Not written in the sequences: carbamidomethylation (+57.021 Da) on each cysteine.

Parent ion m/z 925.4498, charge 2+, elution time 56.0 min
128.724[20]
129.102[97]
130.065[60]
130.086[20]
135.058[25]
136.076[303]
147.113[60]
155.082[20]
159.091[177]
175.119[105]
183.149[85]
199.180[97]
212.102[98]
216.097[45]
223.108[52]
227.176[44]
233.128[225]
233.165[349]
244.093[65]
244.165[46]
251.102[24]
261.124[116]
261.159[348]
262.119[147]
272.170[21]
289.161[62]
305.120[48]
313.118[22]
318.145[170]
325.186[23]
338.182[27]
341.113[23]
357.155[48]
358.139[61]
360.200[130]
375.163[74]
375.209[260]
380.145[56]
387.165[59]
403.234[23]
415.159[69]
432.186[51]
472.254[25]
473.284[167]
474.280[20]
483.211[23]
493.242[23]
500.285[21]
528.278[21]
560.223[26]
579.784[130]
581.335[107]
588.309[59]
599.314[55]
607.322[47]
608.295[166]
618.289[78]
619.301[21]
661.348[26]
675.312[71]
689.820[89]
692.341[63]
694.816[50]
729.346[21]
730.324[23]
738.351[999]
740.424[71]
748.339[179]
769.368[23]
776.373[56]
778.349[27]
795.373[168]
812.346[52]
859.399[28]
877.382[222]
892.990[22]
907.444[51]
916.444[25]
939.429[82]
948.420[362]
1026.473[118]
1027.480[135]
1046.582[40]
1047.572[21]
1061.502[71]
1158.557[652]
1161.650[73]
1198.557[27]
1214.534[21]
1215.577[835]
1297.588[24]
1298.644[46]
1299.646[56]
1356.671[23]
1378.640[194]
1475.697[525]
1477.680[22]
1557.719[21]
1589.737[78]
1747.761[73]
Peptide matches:
1. LFNPYGPIAECDIANR (confidence 0.99)
Modified residues: only the fixed ones
Calculated mass: 1848.8829 Da
Explained intensity: 71%
Cleavages seen: 14 of 15
Source protein: RRM domain-containing protein (PSYICH_LOCUS2705, A0A9P0CIU7)
Location: 29-44
Protein's organism: Psylliodes chrysocephalus
Marked peaks: y13^2 738.351, y11 1215.577, y10 1158.557, y13 1475.697, y8 948.420, a2 233.165, b2 261.159, imm(Y) 136.076, int PY-CO 233.128, y7 877.382, y12 1378.640, y6 748.339, int PYG 318.145, y14^2 795.373, y4 473.284, y11^2 608.295, int FN 262.119, y3 360.200, y10^2 579.784, int PY 261.124, y1 175.119, int NP 212.102, y12^2 689.820, b5-NH3 618.289, y14 1589.737, int NPY 375.163, b6-NH3 675.312, y9 1061.502, b6 692.341, y2 289.161, y5 588.309, int PYGPIA 599.314, int NPYG 432.186, y11-NH3 1198.557, precursor-H2O^2 916.444, b4 472.254, y6-H2O 730.324, int PYGPI 528.278, y13-H2O^2 729.346, int GP 155.082

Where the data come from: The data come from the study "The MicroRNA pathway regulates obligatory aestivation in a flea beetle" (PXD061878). Biological source: Psylliodes chrysocephalus. Experimental condition: material: whole body, adult females (pool of 4). For digestion, trypsin was used. How were the spectra acquired? On Q Exactive, using HCD.